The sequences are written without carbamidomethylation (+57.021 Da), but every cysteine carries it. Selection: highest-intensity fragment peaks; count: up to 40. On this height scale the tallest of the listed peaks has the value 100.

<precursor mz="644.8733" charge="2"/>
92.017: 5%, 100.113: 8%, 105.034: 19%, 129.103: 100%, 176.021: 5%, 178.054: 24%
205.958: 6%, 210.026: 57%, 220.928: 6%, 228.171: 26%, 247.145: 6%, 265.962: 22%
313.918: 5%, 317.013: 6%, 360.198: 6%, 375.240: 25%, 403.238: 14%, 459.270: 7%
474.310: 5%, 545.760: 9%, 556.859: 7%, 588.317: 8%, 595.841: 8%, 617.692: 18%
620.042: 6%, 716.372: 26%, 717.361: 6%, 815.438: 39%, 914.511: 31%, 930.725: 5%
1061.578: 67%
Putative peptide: VKFVVQEVQGR
Conf.: 99%
Other candidates: none
Modified residues: none; Chemical formula: C58H97N17O16; Monoisotopic mass: 1287.7299 Da; Error: +1.6 ppm; Intensity explained: 42%; Cleavages seen: 7 of 10; Precursor neutral mass: 1287.732 Da
Ions assigned:
92.017: 5% unknown, 100.113: 8% unknown, 105.034: 19% unknown, 129.103: 100% unknown, 176.021: 5% unknown, 178.054: 24% unknown
205.958: 6% unknown, 210.026: 57% unknown, 220.928: 6% unknown, 228.171: 26% b2+, 247.145: 6% internal-FV, 265.962: 22% unknown
313.918: 5% unknown, 317.013: 6% unknown, 360.198: 6% y3+, 375.240: 25% b3+, 403.238: 14% unknown, 459.270: 7% y4+
474.310: 5% b4+, 545.760: 9% unknown, 556.859: 7% unknown, 588.317: 8% y5+, 595.841: 8% unknown, 617.692: 18% unknown
620.042: 6% unknown, 716.372: 26% y6+, 717.361: 6% unknown, 815.438: 39% y7+, 914.511: 31% y8+, 930.725: 5% unknown
1061.578: 67% y9+

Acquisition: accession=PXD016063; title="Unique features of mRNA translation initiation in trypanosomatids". Organisms in this study: Leishmania tarentolae and Trypanosoma cruzi strain CL Brener. Proteins precipitated with ammonium acetate in methanol, trypsin digested, analysed by nanoLC-MS/MS on a Q Exactive Plus with EASY-nLC 1000. Cleaved with trypsin.